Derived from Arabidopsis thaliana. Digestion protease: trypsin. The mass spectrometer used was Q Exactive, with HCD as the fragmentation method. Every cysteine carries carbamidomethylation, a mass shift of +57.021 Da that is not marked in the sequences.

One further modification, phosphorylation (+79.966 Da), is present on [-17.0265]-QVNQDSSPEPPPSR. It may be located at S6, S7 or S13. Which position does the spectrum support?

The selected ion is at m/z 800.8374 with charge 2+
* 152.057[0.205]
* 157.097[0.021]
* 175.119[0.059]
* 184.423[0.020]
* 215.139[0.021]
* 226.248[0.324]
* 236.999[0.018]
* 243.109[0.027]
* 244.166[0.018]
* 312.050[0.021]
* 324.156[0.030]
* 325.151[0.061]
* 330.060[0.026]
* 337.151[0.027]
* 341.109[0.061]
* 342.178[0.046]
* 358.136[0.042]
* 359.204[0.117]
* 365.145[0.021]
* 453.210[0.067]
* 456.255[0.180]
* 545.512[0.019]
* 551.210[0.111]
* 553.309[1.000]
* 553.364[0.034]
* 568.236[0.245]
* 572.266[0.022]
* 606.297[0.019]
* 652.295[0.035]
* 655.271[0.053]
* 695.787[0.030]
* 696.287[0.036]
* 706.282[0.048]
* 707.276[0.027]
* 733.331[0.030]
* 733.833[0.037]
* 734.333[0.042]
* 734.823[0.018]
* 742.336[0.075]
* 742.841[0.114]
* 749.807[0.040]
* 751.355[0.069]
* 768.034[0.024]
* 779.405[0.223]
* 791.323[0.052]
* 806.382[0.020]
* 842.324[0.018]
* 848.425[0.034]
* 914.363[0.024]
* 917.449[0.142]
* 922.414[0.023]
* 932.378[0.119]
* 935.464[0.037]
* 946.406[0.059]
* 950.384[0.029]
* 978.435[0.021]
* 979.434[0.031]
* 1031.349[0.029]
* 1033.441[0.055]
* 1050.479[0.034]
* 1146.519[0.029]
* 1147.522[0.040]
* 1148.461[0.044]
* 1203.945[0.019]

The residue carrying it is S7: [-17.0265]-QVNQDSS[+79.9663]PEPPPSR. ion(s): b6 at 655.271 and y8 at 946.406 | fits: S7 | does not fit: S6. Placement on S7 fits y4 at 456.255, y5 at 553.309 and y7 at 779.405; placement on S13 does not.

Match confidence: confident
Explained peaks:
- y1, 175.119
- internal NQ, 243.109
- internal PEP, 324.156
- b3, 325.151
- y3-NH3, 342.178
- internal NQD, 358.136
- y3, 359.204
- b4, 453.210
- y4, 456.255
- b5-NH3, 551.210
- y5, 553.309
- b5, 568.236
- b6, 655.271
- y12(2+), 695.787
- y12(2+) iso1, 696.287
- y7, 779.405
- y8-H3PO4, 848.425
- y9-H3PO4, 935.464
- y8, 946.406
- b9-H3PO4, 950.384
- y9, 1033.441
- y10-H3PO4, 1050.479
- y10, 1148.461